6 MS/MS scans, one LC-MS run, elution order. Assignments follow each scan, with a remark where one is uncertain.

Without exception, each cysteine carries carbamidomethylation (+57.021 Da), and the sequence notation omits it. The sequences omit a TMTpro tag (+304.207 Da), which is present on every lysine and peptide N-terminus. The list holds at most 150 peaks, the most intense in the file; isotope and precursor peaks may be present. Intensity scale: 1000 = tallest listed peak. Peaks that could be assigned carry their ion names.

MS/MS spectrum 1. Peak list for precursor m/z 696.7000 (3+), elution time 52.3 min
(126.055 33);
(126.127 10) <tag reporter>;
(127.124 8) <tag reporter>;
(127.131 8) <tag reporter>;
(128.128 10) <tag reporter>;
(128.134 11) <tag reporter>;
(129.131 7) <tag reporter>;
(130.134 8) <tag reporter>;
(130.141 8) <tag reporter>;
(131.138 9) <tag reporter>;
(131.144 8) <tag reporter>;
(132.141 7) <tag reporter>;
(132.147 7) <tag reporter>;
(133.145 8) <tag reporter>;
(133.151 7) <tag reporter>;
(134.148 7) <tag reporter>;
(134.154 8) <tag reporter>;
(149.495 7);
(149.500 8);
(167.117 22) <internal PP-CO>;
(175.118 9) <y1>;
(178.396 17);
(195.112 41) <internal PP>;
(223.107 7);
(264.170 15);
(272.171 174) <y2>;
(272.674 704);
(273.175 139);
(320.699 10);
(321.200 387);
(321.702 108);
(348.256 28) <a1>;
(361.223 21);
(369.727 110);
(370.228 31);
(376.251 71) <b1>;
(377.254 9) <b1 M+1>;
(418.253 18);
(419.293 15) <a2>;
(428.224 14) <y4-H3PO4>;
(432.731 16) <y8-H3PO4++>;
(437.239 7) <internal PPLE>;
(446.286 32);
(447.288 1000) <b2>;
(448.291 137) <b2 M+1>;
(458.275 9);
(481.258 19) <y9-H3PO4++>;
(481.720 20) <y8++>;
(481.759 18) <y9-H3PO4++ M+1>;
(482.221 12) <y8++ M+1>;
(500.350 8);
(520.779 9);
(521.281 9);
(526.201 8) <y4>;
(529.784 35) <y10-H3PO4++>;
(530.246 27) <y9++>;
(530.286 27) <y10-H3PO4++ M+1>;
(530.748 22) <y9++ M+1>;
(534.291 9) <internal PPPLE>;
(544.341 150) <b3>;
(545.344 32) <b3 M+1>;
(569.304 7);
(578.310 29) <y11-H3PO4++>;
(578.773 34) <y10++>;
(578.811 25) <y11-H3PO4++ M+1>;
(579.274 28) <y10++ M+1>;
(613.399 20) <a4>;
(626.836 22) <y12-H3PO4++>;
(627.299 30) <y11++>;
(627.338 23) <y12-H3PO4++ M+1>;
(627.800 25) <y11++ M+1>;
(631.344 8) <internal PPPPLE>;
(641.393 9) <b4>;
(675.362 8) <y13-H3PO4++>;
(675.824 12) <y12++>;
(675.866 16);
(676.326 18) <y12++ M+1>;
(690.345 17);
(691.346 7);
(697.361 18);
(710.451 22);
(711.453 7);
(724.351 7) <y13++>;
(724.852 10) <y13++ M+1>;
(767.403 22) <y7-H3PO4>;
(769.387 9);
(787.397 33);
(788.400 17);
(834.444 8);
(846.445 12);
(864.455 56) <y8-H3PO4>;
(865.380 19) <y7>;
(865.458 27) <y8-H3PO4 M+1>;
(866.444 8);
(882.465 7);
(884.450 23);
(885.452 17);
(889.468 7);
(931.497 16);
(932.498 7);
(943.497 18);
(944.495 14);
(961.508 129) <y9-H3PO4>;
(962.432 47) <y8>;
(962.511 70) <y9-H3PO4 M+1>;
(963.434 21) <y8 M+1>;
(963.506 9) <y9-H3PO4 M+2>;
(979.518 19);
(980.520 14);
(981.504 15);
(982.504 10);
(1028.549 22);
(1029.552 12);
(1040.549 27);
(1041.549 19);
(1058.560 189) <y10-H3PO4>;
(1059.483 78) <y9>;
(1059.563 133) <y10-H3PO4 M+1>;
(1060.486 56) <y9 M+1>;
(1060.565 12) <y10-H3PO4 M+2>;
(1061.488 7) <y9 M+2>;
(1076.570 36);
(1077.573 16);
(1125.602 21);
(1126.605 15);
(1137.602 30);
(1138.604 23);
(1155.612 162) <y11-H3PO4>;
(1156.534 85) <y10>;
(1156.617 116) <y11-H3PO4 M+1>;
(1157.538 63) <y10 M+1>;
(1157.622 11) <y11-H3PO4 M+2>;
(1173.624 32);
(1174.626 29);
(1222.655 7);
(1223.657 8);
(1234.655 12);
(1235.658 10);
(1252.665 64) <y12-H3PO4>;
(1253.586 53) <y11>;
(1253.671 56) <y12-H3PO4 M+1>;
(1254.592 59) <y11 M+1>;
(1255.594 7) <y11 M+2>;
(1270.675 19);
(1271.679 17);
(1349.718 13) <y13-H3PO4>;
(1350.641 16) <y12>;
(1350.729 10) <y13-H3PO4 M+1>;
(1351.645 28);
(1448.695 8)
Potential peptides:
1. AAPPPPPPPPPLESS[Phospho]PR, probable, 85%
2. AAPPPPPPPPPLES[Phospho]SPR, unlikely, 15%
These differ only in where the modification sits.
PTMs: phosphorylation on S15 | Calculated monoisotopic mass: 2087.0777 Da | Cleavages seen: 13 of 16 | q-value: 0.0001 | Protein match: E3 ubiquitin-protein ligase UBR4 (UBR4, Q5T4S7) | Order not fixed by the main ion series: P11-E13, S14-S15

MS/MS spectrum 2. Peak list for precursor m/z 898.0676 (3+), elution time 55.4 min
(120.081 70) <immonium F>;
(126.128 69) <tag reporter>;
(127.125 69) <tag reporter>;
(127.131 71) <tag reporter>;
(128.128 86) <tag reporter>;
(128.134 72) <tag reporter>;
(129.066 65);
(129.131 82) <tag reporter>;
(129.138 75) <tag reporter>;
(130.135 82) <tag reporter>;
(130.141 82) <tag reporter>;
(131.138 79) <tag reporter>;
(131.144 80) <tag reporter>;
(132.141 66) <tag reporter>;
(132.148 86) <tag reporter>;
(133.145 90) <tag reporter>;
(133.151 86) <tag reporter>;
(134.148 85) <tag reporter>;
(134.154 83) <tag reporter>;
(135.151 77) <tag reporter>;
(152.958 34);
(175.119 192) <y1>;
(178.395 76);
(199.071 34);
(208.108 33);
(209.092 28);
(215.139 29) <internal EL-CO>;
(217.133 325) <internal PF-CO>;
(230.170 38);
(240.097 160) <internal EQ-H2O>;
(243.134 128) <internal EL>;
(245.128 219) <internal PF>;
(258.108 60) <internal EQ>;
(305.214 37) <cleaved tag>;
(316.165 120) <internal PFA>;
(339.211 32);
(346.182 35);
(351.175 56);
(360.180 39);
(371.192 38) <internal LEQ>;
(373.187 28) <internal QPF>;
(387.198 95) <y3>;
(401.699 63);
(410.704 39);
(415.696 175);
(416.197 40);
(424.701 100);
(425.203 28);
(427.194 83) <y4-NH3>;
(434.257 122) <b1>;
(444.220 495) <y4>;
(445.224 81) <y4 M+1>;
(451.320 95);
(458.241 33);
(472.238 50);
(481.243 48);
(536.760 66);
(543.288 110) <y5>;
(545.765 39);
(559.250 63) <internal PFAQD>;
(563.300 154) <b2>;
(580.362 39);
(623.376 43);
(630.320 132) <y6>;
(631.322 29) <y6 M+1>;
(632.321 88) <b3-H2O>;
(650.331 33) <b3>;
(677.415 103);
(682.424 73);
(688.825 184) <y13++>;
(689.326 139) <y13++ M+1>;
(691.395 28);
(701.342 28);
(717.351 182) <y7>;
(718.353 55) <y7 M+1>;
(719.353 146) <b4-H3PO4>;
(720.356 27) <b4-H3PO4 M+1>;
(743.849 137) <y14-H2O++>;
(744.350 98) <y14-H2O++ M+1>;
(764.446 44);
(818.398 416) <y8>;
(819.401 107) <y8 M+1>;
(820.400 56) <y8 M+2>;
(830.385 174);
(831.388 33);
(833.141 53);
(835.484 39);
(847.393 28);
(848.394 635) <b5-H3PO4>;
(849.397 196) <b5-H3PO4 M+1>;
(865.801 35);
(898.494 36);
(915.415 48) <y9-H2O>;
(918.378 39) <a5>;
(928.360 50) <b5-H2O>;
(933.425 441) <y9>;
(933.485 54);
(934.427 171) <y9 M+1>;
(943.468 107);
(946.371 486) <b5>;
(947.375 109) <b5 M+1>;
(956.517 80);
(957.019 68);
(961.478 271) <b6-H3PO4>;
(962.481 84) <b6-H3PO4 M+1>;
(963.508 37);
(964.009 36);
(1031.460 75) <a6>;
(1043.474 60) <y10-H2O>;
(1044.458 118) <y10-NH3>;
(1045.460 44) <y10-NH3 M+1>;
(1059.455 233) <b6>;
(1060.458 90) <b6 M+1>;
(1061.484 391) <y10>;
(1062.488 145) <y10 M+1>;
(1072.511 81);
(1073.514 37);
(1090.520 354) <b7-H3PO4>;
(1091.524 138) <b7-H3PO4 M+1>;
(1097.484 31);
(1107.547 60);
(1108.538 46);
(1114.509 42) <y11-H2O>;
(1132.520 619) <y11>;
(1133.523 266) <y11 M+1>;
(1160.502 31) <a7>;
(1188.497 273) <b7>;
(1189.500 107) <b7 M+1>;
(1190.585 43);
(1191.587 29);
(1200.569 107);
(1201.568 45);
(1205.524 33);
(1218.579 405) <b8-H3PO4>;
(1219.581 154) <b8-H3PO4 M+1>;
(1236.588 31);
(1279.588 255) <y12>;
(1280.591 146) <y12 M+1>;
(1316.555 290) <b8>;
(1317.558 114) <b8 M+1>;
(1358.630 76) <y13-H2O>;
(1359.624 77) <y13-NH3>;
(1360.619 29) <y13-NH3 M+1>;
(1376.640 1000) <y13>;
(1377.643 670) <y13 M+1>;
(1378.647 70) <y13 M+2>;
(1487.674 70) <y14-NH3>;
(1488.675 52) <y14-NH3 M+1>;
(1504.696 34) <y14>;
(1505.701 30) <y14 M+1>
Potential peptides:
1. EESS[Phospho]ELEQPFAQDTSSVGPDR, likely, 70%
2. EES[Phospho]SELEQPFAQDTSSVGPDR, unlikely, 25%
These differ only in where the modification sits.

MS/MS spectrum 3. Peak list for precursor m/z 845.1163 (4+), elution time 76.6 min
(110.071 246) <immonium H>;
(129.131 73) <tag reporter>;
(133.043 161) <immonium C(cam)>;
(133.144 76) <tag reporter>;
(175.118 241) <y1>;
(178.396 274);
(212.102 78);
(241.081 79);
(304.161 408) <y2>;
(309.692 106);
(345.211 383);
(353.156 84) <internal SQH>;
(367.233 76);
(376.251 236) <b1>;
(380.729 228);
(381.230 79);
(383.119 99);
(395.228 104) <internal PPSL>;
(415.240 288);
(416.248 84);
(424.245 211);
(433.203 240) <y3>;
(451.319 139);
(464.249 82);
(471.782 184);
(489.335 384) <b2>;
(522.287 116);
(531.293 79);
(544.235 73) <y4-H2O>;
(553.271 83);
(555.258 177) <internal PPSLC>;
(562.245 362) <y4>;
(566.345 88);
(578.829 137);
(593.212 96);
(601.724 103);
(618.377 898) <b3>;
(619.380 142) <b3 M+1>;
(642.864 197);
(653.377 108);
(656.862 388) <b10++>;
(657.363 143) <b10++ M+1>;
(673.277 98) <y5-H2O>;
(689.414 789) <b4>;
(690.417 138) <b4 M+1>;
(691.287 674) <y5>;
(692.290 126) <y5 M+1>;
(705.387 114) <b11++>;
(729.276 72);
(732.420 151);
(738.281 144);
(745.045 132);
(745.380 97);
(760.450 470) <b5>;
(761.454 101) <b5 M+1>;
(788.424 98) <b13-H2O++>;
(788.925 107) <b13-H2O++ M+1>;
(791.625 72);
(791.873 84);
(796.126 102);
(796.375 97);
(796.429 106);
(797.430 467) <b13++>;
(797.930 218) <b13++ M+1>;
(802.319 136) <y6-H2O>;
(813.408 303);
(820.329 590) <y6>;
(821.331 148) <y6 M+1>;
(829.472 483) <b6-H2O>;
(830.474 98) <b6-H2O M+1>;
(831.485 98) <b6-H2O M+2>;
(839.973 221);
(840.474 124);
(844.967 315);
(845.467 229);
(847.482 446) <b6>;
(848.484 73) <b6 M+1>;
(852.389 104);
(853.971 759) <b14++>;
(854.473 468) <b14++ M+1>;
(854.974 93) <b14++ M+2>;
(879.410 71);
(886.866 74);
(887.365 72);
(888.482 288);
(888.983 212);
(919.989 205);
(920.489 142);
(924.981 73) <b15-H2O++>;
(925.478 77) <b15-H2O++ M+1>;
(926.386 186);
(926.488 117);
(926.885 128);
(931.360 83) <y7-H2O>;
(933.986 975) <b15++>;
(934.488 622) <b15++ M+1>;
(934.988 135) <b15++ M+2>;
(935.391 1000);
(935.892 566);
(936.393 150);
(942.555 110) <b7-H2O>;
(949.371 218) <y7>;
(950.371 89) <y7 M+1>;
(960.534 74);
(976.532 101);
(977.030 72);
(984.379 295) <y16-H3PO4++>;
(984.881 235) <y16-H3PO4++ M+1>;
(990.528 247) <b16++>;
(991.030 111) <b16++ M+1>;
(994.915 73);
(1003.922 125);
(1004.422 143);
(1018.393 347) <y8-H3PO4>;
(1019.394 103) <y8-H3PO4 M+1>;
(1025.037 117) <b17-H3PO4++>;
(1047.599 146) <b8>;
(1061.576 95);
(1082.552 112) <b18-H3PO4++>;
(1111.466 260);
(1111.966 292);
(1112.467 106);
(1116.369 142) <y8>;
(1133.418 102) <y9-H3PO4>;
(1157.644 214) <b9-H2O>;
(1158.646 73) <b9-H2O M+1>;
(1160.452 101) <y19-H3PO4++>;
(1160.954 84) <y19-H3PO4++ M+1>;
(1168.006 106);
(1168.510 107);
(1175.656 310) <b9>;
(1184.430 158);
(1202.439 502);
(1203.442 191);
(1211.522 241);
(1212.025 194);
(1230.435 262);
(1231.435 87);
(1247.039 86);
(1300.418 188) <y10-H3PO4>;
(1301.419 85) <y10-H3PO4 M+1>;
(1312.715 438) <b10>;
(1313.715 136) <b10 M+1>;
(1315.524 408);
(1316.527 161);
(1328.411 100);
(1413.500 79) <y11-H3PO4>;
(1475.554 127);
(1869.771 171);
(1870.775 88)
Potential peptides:
1. ALEAASLSQHPPSLCIS[Phospho]DS[Phospho]EEEEEER, confident, 99%
PTMs: phosphorylation on S17 and phosphorylation on S19 | Calculated monoisotopic mass: 3376.4380 Da | Cleavages seen: 22 of 25 | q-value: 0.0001 | Protein match: Ribosomal RNA-processing protein 8 (RRP8, O43159) | Order not fixed by the main ion series: L7-S8, P12-S13, S17-D18

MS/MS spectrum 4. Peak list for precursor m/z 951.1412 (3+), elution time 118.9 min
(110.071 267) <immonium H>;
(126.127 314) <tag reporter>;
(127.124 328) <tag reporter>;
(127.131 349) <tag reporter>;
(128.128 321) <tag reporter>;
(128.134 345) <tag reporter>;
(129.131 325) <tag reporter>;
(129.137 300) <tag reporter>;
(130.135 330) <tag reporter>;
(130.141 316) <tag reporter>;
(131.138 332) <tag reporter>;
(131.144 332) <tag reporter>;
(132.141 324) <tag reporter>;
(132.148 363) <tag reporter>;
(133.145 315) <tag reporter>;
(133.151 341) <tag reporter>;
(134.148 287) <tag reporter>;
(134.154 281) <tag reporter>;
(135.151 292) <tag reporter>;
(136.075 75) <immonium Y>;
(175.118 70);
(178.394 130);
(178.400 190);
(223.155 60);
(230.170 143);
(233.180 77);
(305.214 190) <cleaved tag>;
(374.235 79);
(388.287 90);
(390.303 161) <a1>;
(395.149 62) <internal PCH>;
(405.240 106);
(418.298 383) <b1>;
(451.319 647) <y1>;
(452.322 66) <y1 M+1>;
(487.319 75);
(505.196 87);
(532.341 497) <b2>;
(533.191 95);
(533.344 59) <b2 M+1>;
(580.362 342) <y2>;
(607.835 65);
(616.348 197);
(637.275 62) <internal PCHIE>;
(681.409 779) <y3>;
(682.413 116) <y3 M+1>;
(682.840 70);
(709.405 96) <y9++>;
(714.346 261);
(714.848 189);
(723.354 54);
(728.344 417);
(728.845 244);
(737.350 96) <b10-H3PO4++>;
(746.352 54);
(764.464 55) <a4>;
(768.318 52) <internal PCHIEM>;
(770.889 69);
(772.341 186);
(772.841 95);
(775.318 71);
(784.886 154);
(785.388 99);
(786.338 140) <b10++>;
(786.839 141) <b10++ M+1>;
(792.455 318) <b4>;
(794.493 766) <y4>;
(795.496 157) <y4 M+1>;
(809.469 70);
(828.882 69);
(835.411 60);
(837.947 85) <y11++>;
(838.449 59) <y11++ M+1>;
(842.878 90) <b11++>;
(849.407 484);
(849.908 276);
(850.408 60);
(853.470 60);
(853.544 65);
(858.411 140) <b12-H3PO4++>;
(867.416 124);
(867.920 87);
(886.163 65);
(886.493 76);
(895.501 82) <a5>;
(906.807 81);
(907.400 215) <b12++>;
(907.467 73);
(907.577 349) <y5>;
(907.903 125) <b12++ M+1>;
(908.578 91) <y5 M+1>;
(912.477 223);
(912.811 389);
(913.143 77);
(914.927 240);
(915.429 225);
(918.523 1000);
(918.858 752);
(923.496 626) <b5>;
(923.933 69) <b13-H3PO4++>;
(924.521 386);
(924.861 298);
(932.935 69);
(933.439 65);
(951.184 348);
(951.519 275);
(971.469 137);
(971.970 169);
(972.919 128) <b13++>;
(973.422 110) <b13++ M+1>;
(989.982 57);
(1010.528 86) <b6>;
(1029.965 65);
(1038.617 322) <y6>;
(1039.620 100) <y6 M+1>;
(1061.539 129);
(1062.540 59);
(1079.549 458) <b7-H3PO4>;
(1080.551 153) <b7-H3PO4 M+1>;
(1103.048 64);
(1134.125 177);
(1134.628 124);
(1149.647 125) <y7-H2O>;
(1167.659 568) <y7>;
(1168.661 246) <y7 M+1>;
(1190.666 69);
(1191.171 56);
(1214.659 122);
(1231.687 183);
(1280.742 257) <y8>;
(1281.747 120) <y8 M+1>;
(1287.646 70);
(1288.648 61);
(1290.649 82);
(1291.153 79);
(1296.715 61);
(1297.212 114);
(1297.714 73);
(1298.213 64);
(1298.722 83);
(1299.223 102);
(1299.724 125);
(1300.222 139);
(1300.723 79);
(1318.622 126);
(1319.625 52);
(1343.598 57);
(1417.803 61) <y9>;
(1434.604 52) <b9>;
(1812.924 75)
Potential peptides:
1. INPYMSS[Phospho]PCHIEMILTEK, confident, 98%
PTMs: phosphorylation on S7 | Calculated monoisotopic mass: 2850.4016 Da | Cleavages seen: 15 of 17 | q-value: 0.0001 | Protein match: Large ribosomal subunit protein uL22 (RPL17, P18621) | Order not fixed by the main ion series: P3-Y4, P8-C9

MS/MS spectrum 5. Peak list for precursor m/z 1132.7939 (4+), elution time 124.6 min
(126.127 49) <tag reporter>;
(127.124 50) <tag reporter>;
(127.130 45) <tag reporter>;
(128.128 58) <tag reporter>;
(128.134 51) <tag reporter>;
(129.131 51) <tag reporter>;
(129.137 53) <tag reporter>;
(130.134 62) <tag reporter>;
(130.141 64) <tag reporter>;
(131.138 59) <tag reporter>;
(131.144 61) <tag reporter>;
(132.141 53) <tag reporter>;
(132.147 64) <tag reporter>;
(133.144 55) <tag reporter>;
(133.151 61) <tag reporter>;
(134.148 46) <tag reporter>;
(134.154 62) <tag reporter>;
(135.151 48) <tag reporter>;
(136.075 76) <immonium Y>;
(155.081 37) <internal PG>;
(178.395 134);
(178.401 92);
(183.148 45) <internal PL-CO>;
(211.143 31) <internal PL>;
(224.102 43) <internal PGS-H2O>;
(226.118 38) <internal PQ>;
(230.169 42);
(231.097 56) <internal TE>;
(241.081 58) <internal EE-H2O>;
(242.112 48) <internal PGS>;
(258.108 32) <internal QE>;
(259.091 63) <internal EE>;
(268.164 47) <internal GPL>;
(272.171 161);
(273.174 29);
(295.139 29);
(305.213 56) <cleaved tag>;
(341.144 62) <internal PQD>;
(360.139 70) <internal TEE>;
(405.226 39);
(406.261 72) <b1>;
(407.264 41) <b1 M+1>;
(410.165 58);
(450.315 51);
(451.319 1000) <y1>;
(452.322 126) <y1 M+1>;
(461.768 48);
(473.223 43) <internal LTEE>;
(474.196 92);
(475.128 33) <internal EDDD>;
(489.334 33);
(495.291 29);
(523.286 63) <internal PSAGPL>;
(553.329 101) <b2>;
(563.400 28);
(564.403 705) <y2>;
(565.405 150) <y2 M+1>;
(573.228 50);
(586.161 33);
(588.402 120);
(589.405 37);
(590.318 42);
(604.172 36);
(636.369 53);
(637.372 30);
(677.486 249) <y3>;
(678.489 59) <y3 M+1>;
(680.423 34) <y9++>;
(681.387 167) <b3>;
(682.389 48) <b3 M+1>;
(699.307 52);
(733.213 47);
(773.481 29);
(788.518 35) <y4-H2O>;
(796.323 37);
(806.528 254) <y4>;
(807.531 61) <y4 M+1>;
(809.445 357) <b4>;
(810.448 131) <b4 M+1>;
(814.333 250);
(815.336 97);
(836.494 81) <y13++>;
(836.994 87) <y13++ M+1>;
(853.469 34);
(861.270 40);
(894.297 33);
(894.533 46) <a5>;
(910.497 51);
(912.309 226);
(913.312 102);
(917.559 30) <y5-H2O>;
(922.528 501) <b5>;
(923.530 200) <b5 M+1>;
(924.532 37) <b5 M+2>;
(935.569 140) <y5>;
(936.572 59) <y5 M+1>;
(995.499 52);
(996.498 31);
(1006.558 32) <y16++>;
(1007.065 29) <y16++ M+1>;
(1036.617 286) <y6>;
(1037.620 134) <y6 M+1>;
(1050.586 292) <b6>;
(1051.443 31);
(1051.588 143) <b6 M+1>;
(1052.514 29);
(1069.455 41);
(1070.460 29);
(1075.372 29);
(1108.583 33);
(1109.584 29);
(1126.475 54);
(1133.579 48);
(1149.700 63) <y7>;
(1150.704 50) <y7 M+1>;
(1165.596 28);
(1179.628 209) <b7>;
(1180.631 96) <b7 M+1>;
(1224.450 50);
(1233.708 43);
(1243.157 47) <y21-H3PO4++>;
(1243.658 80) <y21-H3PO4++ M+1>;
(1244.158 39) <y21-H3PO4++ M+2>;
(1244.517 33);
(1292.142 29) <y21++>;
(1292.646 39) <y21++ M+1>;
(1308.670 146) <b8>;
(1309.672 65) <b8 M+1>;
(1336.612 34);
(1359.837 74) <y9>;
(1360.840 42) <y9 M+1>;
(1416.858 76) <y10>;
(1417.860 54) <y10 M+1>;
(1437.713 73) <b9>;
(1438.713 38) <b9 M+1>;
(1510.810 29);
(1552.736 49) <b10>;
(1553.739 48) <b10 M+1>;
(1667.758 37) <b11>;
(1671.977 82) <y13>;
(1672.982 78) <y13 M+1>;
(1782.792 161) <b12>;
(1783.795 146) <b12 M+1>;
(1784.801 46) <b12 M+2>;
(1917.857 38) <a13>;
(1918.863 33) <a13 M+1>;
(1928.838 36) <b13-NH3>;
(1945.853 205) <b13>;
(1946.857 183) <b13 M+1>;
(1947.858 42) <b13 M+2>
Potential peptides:
1. TFQQIQEEEDDDYPGSYS[Phospho]PQDPSAGPLLTEELIK, likely, 75%
2. TFQQIQEEEDDDYPGS[Phospho]YSPQDPSAGPLLTEELIK, unlikely, 20%
These differ only in where the modification sits.
Protein match: Regulation of nuclear pre-mRNA domain-containing protein 1B (RPRD1B, Q9NQG5)

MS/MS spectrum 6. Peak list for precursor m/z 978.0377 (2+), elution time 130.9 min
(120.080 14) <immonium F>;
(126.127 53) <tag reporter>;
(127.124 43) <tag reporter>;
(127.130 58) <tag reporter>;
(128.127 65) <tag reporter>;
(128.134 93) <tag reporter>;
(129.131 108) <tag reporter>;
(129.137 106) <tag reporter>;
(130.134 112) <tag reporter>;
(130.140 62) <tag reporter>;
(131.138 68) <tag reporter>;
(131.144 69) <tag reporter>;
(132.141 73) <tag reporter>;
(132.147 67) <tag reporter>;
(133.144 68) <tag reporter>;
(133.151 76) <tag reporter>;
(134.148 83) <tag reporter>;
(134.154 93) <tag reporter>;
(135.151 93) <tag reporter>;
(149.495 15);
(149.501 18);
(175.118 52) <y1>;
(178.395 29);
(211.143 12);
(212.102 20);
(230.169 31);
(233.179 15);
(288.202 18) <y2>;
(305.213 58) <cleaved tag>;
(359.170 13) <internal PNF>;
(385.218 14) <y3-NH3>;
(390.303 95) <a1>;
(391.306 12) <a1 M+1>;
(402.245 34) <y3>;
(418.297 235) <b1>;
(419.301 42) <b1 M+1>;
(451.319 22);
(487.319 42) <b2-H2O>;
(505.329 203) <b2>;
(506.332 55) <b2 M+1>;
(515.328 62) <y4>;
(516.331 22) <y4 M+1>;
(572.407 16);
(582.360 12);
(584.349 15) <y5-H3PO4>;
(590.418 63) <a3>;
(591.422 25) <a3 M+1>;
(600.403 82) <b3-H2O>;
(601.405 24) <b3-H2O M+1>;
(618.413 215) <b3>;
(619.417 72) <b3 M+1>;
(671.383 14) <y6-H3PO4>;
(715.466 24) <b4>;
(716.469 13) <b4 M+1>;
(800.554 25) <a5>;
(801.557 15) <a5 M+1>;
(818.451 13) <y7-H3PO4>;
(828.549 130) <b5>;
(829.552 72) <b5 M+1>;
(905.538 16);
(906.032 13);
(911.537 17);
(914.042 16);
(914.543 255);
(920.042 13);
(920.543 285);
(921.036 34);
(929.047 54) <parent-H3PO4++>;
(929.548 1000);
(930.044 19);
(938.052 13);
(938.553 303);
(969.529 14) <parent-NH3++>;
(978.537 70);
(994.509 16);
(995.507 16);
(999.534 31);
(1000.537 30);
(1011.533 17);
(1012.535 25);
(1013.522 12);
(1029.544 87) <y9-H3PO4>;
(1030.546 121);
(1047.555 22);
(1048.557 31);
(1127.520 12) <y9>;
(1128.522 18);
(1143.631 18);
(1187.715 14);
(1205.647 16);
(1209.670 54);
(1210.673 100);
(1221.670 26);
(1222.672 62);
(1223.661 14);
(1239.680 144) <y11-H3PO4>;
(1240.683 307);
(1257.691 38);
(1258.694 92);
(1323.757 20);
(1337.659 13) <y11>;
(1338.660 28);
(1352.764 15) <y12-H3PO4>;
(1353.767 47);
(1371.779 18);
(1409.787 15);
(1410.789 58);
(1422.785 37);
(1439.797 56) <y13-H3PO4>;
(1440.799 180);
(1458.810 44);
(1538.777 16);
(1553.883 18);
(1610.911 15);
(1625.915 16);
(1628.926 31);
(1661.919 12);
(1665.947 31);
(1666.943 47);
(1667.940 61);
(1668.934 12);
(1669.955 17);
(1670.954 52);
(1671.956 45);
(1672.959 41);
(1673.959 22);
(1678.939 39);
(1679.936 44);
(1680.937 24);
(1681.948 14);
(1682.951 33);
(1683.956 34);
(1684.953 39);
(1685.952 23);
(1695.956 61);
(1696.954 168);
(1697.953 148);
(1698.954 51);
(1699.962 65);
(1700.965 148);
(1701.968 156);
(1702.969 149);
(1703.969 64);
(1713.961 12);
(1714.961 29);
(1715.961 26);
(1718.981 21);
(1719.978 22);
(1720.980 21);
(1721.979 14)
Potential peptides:
1. ISLPLPNFSS[Phospho]LNLR, probable, 85%
2. ISLPLPNFS[Phospho]SLNLR, unlikely, 15%
These differ only in where the modification sits.
PTMs: phosphorylation on S10 | Calculated monoisotopic mass: 1954.0614 Da | Cleavages seen: 9 of 13 | Protein match: Vimentin (VIM, P08670) | Order not fixed by the main ion series: P6-S10

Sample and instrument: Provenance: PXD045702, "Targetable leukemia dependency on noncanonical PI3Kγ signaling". Sample species: Homo sapiens. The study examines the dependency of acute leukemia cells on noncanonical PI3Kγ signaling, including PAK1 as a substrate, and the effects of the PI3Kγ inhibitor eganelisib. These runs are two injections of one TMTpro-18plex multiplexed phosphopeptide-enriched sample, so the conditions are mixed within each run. Sample conditions: extract: phosphopeptide enrichment (Fe-NTA). Peptides were produced with trypsin as the protease. Run on Orbitrap Fusion Lumos, fragmented with HCD.